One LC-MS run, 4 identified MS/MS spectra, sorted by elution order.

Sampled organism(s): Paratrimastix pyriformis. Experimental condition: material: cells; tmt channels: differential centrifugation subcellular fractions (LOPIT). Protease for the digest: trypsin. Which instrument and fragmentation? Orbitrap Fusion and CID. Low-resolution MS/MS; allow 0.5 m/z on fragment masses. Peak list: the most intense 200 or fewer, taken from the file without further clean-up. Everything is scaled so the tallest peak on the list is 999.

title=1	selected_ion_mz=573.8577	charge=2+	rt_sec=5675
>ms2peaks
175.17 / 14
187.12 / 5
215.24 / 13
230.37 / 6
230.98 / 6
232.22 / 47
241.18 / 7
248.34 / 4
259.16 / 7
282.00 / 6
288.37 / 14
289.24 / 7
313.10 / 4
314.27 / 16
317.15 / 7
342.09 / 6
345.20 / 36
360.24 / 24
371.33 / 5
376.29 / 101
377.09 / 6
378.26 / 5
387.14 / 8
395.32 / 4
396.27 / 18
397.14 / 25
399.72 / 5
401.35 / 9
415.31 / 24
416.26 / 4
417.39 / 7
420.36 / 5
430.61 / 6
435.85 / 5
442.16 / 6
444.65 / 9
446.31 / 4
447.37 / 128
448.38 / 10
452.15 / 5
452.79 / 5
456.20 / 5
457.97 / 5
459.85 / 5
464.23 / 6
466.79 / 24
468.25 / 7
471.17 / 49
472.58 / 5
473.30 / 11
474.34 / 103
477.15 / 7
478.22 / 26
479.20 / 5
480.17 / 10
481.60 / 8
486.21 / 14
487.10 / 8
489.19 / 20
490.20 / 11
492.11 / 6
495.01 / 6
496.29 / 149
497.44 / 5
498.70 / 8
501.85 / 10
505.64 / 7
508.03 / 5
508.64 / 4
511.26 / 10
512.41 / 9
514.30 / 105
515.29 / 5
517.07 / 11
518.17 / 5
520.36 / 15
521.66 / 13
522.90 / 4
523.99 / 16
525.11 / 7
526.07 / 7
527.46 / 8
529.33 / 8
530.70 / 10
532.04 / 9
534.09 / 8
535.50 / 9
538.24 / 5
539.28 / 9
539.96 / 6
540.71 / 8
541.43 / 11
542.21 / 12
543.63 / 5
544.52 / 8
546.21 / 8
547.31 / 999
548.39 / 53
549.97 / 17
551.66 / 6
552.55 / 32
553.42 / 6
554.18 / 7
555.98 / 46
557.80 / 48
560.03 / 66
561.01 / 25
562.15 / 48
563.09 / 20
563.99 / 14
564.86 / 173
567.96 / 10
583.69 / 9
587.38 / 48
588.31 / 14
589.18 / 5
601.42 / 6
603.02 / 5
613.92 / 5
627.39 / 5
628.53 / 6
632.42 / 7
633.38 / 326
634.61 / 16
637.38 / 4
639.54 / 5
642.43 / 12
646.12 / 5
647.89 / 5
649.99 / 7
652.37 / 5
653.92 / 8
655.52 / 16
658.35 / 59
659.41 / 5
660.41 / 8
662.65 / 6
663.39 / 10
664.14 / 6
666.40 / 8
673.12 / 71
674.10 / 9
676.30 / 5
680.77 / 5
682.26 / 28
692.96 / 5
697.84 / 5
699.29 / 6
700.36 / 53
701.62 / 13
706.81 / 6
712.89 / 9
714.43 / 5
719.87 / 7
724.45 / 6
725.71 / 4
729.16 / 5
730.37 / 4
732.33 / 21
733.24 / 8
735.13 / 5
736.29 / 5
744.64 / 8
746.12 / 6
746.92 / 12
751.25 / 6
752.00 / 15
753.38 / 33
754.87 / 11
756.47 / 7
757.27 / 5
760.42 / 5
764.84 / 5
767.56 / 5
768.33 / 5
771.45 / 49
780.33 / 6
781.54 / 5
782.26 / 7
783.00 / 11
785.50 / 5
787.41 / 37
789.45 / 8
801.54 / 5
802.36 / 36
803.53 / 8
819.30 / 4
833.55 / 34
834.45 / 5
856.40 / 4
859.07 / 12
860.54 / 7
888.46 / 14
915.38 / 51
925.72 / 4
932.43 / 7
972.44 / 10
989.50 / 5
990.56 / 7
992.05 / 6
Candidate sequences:
#1 TLVTVWAK[TMT6plex] | secure
PTMs: a TMT 6/10/11-plex tag on K8
Elemental formula: C52[13C]4H92N11[15N]O13
Matched intensity: 28%
Protein match: 60S ribosomal protein L3 (PAPYR_9099, A0ABQ8UBZ4)
Location: 99-106
Precursor neutral mass: 1145.701 Da
Peak identities: 376.29 = y1, 447.37 = y2, 633.38 = y3, 833.55 = y5, 466.79 = y6^2+, 415.31 = b4, 514.30 = b5, 700.36 = b6, 771.45 = b7, 496.29 = b5-H2O, 753.38 = b7-H2O, 564.86 = precursor-H2O^2+, 416.26 = b4 13C, 448.38 = y2 13C, 497.44 = b5-H2O 13C, 515.29 = b5 13C, 834.45 = y5 13C

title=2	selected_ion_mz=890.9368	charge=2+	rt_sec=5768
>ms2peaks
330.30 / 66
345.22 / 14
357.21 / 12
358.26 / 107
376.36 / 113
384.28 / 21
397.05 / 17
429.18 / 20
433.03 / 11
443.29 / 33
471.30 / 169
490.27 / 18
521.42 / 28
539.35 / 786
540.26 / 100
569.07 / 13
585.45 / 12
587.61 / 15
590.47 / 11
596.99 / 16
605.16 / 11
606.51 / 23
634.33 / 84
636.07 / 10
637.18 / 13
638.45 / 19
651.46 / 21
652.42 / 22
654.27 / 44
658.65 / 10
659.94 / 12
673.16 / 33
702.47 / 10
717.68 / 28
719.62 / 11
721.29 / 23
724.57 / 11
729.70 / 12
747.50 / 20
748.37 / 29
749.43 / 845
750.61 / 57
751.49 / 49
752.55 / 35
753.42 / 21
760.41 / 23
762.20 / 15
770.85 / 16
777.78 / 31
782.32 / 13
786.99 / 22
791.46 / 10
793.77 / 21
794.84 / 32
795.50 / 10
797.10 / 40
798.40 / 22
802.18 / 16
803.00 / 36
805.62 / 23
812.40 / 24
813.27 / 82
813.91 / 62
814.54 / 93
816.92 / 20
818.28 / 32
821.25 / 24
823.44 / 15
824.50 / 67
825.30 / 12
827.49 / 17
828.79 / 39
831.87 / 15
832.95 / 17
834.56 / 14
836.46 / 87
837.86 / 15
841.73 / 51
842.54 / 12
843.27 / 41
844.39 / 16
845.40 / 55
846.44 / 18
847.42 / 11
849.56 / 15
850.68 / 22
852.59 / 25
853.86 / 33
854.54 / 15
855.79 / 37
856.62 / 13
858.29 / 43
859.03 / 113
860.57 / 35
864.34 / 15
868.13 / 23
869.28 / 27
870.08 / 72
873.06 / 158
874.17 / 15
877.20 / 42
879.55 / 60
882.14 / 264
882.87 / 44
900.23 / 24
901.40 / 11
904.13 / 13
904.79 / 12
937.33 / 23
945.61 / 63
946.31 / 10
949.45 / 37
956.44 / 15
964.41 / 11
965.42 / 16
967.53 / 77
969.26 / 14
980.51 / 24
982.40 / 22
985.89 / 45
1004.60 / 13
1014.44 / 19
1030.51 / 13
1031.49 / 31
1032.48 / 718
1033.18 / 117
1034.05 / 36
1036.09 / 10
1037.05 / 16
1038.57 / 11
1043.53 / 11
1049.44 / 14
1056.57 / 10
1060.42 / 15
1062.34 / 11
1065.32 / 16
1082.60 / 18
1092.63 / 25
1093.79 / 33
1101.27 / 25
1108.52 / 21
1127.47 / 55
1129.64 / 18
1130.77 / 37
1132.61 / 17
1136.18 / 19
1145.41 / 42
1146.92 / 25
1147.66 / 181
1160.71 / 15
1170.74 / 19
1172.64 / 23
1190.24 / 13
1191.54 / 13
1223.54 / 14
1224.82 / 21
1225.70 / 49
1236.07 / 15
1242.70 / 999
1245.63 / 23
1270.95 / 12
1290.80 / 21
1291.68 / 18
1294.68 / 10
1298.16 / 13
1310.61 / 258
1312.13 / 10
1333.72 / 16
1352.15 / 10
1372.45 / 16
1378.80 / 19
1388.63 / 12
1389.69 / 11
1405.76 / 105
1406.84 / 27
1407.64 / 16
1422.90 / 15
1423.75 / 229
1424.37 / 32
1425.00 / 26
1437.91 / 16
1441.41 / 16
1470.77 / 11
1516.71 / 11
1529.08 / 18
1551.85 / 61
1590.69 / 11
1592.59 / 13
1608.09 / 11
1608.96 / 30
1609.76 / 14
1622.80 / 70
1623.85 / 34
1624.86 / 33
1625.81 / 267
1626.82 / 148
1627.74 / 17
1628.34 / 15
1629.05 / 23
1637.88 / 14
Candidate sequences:
#1 [TMT6plex]-QLYDSMC[Carbamidomethyl]DYK[TMT6plex] | secure
PTMs: a TMT 6/10/11-plex tag on the N-terminus, carbamidomethylation on C7 and a TMT 6/10/11-plex tag on K10
Elemental formula: C72[13C]8H123N15[15N]2O24S2
Matched intensity: 54%
Protein match: E3 ubiquitin-protein ligase HERC2 (PAPYR_6903, A0ABQ8UH86)
Location: 3493-3502
Precursor neutral mass: 1779.859 Da
Termini: one end was not made by the enzyme
Peak identities: 376.36 = y1, 539.35 = y2, 814.54 = y4, 1032.48 = y6, 1147.66 = y7, 1310.61 = y8, 1423.75 = y9, 358.26 = b1, 471.30 = b2, 634.33 = b3, 749.43 = b4, 836.46 = b5, 967.53 = b6, 1127.47 = b7, 1242.70 = b8, 521.42 = y2-H2O, 949.45 = b6-H2O, 330.30 = a1, 443.29 = a2, 606.51 = a3, 1405.76 = b9 or y9-H2O, 882.14 = precursor-H2O^2+, 540.26 = y2 13C, 750.61 = b4 13C

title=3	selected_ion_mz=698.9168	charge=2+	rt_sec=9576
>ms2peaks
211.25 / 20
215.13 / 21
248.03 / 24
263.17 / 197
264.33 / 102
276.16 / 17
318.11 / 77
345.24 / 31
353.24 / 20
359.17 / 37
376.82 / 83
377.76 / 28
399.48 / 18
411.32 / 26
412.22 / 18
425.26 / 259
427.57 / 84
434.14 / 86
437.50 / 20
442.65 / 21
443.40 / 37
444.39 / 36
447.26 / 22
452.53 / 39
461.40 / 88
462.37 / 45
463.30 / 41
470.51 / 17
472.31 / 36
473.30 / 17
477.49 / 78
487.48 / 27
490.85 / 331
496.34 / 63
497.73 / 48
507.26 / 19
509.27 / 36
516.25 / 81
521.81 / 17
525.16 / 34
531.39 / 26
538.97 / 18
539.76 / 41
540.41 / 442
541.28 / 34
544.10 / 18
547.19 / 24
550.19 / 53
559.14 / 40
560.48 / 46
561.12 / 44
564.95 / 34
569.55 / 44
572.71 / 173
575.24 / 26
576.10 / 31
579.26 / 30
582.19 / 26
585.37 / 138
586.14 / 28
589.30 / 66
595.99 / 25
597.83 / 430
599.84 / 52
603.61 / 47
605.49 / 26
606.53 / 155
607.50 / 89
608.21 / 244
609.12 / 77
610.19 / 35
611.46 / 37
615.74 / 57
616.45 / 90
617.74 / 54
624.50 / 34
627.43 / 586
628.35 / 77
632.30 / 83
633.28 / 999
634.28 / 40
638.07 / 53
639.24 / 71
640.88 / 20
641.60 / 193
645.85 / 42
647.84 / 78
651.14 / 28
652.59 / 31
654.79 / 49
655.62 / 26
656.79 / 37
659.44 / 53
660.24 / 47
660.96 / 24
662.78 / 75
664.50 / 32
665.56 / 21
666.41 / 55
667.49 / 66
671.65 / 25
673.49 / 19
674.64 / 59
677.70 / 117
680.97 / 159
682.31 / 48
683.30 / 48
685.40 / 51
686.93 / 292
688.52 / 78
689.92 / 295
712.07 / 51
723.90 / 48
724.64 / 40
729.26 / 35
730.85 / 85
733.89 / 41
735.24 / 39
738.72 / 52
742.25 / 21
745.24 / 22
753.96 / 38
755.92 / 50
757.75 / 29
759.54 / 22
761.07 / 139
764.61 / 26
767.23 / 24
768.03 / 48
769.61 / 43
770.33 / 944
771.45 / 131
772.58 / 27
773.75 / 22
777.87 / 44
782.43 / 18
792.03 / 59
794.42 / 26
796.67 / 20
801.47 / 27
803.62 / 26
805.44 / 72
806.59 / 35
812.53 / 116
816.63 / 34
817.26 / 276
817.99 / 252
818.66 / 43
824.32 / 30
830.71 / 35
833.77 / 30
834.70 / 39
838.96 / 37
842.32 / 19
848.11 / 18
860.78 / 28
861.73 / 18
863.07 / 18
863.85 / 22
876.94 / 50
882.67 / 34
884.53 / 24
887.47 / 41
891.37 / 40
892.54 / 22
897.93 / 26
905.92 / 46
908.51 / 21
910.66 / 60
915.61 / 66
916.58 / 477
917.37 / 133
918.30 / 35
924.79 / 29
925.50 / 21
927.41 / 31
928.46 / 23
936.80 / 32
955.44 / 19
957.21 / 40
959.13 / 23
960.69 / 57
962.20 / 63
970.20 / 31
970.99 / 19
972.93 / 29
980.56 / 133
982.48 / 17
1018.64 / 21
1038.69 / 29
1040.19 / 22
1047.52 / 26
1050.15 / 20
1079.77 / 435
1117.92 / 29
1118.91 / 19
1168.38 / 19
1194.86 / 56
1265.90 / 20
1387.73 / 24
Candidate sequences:
#1 [TMT6plex]-ELLGQPLVDAL | secure
PTMs: a TMT 6/10/11-plex tag on the N-terminus
Elemental formula: C61[13C]4H110N13[15N]O19
Matched intensity: 21%
Protein match: Glutamine synthetase (PAPYR_6825, A0ABQ8UJ02)
Location: 408-418
Precursor neutral mass: 1395.819 Da
Termini: one end was not made by the enzyme
Peak identities: 318.11 = y3, 627.43 = y6, 812.53 = y8, 925.50 = y9, 1038.69 = y10, 359.17 = b1, 472.31 = b2, 585.37 = b3, 770.33 = b5, 980.56 = b7, 1079.77 = b8, 689.92 = precursor-H2O^2+, 628.35 = y6 13C, 771.45 = b5 13C

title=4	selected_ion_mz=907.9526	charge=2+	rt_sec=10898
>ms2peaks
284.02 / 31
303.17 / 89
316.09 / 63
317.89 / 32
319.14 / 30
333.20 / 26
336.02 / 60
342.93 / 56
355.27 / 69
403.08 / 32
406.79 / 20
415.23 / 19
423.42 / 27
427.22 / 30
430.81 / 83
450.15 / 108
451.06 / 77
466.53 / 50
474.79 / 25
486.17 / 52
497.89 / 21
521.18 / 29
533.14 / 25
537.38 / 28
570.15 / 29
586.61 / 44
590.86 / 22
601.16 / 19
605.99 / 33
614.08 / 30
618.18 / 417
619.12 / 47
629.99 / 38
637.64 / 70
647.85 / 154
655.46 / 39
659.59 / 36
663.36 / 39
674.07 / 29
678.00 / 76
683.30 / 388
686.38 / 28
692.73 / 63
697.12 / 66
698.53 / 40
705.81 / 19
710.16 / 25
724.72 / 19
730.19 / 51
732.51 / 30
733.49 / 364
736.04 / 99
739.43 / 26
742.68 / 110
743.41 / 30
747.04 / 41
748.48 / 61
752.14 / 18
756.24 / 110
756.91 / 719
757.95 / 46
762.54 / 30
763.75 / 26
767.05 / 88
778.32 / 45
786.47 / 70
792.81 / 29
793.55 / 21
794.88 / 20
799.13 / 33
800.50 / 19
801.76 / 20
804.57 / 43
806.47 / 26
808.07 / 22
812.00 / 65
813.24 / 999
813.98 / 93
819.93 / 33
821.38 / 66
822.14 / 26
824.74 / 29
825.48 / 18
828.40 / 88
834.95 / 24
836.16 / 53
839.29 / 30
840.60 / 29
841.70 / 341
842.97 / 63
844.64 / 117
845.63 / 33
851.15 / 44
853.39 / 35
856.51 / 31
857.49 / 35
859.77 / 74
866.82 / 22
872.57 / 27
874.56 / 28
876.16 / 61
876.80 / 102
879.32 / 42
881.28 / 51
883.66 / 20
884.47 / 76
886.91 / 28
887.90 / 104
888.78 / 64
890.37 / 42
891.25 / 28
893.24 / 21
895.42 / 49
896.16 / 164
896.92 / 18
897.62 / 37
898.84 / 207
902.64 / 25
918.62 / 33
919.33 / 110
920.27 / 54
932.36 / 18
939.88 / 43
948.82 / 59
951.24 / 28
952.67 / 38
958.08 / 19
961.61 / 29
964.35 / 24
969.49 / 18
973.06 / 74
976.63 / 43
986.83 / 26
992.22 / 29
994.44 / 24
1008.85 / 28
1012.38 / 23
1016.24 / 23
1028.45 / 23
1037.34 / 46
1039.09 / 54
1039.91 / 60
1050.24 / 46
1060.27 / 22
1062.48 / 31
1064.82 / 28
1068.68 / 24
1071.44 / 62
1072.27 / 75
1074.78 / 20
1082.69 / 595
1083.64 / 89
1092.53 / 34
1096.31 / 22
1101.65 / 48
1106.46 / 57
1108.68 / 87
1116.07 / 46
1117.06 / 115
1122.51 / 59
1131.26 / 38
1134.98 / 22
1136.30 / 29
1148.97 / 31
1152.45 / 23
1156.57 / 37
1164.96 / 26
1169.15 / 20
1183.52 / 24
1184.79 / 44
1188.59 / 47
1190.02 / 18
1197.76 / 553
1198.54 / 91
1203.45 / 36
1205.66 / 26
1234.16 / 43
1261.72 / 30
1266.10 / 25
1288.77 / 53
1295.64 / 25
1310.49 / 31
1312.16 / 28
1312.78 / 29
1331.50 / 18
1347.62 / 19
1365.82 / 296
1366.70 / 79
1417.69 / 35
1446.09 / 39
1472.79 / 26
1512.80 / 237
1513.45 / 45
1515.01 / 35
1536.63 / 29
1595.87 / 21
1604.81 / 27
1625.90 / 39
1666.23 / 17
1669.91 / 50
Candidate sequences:
#1 [TMT6plex]-IDQFWYDPAFLGN | secure
PTMs: a TMT 6/10/11-plex tag on the N-terminus
Elemental formula: C85[13C]4H120N17[15N]O23
Matched intensity: 24%
Protein match: 4-alpha-glucanotransferase (PAPYR_1866, A0ABQ8UTR8)
Location: 918-930
Precursor neutral mass: 1813.891 Da
Termini: one end was not made by the enzyme
Peak identities: 303.17 = y3, 450.15 = y4, 618.18 = y6, 1472.79 = y12, 919.33 = b5, 1197.76 = b7, 1365.82 = b9, 1512.80 = b10, 1625.90 = b11, 902.64 = b5-NH3, 733.49 = y7 or b4, 1082.69 = y9 or b6, 898.84 = precursor-H2O^2+, 619.12 = y6 13C, 920.27 = b5 13C, 1366.70 = b9 13C